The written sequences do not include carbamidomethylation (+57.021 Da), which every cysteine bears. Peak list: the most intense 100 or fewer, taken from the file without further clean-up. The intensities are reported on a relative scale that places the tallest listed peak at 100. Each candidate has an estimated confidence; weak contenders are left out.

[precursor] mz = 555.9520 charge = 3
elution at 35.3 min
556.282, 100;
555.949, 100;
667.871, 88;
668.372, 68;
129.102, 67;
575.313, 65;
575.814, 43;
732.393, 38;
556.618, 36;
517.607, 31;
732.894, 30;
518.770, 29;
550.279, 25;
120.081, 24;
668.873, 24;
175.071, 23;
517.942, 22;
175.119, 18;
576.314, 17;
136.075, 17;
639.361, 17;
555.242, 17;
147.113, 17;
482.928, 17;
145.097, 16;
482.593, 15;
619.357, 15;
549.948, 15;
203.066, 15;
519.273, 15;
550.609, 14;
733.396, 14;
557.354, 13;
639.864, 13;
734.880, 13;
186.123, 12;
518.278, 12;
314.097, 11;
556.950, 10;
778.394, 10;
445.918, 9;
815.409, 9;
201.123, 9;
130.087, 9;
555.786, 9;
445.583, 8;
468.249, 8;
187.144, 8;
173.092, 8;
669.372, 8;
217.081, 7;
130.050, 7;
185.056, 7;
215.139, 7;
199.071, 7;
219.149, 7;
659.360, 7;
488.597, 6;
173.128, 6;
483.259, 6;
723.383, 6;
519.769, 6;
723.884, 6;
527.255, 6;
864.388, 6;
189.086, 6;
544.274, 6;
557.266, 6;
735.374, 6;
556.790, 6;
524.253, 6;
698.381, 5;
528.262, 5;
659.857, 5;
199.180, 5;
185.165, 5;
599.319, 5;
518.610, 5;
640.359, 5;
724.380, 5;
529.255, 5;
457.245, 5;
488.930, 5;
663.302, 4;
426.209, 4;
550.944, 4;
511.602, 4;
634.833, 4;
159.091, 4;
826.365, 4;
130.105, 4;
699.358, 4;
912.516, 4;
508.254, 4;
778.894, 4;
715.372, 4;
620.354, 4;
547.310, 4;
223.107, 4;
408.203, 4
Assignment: DSEGKLTCRPIFSR 0.99
Modifications: only the fixed ones; Molecular formula: C70H116N22O23S; Precursor error: +2.2 ppm; Cleavages seen: 9 of 13; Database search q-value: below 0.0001; Precursor neutral mass: 1664.834 Da; Order not fixed by the main ion series: C8-R9, P10-S13
Fragment ions: imm. F = 120.08, a2+ = 175.07, y1+ = 175.12, b2-H2O+ = 185.06, GK internal = 186.12, LT-CO internal = 187.14, SE-CO internal = 189.09, SE-H2O internal = 199.07, b2+ = 203.07, LT internal = 215.14, SE internal = 217.08, b3-H2O+ = 314.10, y11+++ = 445.58, y11+++ isotope = 445.92, y7++ = 468.25, y12+++ = 488.60, y12+++ isotope = 488.93, y13+++ = 517.61, y13+++ isotope = 517.94, y13+++ 2nd isotope = 518.28, y13+++ 3rd isotope = 518.61, y8++ = 518.77, y8++ isotope = 519.27, b9++ = 524.25, precursor-H2O+++ = 549.95, precursor-NH3+++ = 550.28, precursor-NH3+++ isotope = 550.61, precursor-NH3+++ 2nd isotope = 550.94, precursor+++ = 555.95, precursor+++ isotope = 556.28, precursor+++ 2nd isotope = 556.62, precursor+++ 3rd isotope = 556.95, y9++ = 575.31, y9++ isotope = 575.81, y9++ 2nd isotope = 576.31, y5+ = 619.36, y5+ isotope = 620.35, y10++ = 639.36, y10++ isotope = 639.86, y11-NH3++ = 659.36, y11-NH3++ isotope = 659.86, y11++ = 667.87, y11++ isotope = 668.37, y11++ 2nd isotope = 668.87, y11++ 3rd isotope = 669.37, y12-H2O++ = 723.38, y12-H2O++ isotope = 723.88, y12-H2O++ 2nd isotope = 724.38, y12++ = 732.39, y12++ isotope = 732.89, y12++ 2nd isotope = 733.40

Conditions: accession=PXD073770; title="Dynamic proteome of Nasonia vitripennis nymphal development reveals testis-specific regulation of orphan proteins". Source organism: Nasonia vitripennis. The protease here was trypsin. The data come from Q Exactive HF.